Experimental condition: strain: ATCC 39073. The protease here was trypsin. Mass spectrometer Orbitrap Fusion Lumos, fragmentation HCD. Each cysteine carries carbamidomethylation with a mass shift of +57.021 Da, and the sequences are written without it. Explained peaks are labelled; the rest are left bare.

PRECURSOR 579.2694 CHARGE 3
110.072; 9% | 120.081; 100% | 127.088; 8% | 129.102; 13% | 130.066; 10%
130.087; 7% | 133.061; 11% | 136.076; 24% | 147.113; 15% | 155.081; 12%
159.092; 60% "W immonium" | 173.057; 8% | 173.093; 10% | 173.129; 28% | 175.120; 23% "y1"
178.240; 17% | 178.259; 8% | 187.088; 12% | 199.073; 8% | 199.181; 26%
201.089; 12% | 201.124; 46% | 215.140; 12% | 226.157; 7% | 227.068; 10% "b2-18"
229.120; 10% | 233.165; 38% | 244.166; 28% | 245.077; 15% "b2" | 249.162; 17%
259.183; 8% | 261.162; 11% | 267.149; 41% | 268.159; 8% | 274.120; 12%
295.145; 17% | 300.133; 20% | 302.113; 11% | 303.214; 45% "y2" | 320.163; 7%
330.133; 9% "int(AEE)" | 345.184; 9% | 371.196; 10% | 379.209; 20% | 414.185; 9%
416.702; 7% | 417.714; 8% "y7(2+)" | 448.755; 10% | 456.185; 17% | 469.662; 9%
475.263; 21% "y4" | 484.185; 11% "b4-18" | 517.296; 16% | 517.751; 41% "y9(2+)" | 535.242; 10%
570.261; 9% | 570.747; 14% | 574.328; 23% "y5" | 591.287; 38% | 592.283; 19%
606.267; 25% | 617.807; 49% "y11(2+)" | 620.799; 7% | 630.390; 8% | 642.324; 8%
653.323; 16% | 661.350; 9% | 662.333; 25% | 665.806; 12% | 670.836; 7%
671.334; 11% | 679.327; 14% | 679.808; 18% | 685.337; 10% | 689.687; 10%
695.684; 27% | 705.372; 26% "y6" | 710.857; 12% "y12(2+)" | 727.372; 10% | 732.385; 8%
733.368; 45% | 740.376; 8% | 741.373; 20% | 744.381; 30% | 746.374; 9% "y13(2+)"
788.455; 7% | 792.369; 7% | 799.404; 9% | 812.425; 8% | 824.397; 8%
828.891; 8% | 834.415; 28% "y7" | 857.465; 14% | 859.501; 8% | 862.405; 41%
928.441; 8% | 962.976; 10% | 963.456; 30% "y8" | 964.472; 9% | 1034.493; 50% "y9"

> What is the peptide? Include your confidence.
EDAWSIAEEMVGDKR
Conf.: confident, 99%

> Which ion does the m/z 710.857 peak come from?
mz=710.857; ion=y12(2+); description=the last 12 residues (WSIAEEMVGDKR), charge 2+

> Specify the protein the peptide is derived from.
UPF0182 protein Moth_1139 (Moth_1139, Q2RJD6), residues 676 to 690; number of other genes with the same peptide: 2.

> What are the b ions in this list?
b2.